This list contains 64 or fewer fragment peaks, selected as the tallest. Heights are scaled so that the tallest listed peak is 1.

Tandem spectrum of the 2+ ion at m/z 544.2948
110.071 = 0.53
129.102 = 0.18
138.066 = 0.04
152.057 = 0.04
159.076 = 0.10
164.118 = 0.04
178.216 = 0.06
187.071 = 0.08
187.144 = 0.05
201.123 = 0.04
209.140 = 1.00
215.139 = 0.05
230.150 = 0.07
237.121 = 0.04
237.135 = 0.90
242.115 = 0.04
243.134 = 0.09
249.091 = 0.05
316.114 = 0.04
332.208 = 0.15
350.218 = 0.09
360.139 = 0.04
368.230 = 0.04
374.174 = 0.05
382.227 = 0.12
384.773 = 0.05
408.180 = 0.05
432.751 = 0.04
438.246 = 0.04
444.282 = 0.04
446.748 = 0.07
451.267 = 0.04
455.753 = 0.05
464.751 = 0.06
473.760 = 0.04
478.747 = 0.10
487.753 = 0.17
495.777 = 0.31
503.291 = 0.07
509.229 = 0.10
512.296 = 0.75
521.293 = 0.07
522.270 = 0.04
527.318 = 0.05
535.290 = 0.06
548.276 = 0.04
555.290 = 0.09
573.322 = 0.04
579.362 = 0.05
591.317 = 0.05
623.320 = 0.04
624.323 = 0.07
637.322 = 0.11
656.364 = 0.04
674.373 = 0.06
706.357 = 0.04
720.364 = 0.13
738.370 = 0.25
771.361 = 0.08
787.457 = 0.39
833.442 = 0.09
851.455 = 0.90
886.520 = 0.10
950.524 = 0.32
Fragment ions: 408.180 = y3+ | 509.229 = y4+ | 637.322 = y5+ | 738.370 = y6+ | 851.455 = y7+ | 950.524 = y8+ | 237.135 = b2+ | 350.218 = b3+ | 451.267 = b4+ | 579.362 = b5+ | 478.747 = b8++ | 243.134 = y2-H2O+ | 573.322 = y5-CH4SO+ | 674.373 = y6-CH4SO+ | 720.364 = y6-H2O+ | 787.457 = y7-CH4SO+ | 833.442 = y7-H2O+ | 886.520 = y8-CH4SO+ | 332.208 = b3-H2O+ | 209.140 = a2+ | 512.296 = precursor-CH4SO++ | 535.290 = precursor-H2O++ | 187.144 = internal IT-CO | 215.139 = internal IT | 230.150 = internal TK | 249.091 = internal TM(+15.99) | 444.282 = internal ITKT | 110.071 = immonium H
Possible identities:
#1 HVITKTM(+15.99)EL | 99%
Elemental formula: C47H82N12O15S | Monoisotopic mass: 1086.5743 Da | Error: +0.7 ppm | Bonds covered: 7 of 8 | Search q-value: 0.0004 | Protein's organism: Homo sapiens | Neutral mass: 1086.575 Da

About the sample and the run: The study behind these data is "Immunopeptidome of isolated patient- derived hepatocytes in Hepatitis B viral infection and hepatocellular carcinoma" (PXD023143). The sample comes from Homo sapiens. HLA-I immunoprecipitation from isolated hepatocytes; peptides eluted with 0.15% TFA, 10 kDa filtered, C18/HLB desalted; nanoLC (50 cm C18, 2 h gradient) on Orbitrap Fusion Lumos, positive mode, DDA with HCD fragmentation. The sample: extract: HLA-I bound peptides (immunoprecipitation). Digestion: none; peptides measured without protease treatment. Instrument: Orbitrap Fusion Lumos; fragmentation: HCD.